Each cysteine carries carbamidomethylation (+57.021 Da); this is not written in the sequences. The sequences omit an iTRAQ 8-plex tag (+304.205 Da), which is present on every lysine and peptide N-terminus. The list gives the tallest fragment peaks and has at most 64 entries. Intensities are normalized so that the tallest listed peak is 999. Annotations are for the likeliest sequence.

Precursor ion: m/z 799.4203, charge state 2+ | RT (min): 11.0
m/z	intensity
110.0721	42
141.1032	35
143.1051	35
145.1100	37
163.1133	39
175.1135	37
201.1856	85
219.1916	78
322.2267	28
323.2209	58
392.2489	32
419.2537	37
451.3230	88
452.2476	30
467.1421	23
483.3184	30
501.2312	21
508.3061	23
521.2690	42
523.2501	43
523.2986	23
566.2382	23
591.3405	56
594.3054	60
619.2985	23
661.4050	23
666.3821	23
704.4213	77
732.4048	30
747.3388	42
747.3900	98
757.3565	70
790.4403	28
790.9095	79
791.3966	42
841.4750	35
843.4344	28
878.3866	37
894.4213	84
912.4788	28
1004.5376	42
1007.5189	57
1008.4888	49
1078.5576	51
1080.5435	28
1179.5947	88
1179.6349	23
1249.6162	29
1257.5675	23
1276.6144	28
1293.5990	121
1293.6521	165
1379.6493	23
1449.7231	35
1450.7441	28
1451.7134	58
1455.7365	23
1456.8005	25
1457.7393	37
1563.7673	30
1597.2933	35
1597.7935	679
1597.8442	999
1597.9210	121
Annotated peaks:
| m/z | ion |
|---|---|
| 594.3054 | y6 |
| 757.3565 | y7 |
| 894.4213 | y8 |
| 1007.5189 | y9 |
| 1078.5576 | y10 |
| 1179.5947 | y11 |
| 419.2537 | b1 |
| 591.3405 | b3 |
| 704.4213 | b4 |
| 841.4750 | b5 |
| 1004.5376 | b6 |
| 790.9095 | parent-NH3²⁺ |
| 1597.8442 | parent |
| 110.0721 | H immonium |
Call: NTALHYAAGYGR, very strong
Chemical formula: C64[13C]7H108N21[15N]O20 | Precursor mass error: -3.4 ppm | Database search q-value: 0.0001 | Neutral mass: 1596.826 Da | Order taken from the database: A7-R12

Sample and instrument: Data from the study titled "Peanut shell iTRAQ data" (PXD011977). Derived from Arachis hypogaea. Experimental condition: run type: fraction series; material: shell; extract: high-pH reversed-phase peptide fraction; itraq channels: mixed treatment conditions. The peptides come from proteins digested with trypsin. Measurements were performed with TripleTOF 5600 as the instrument.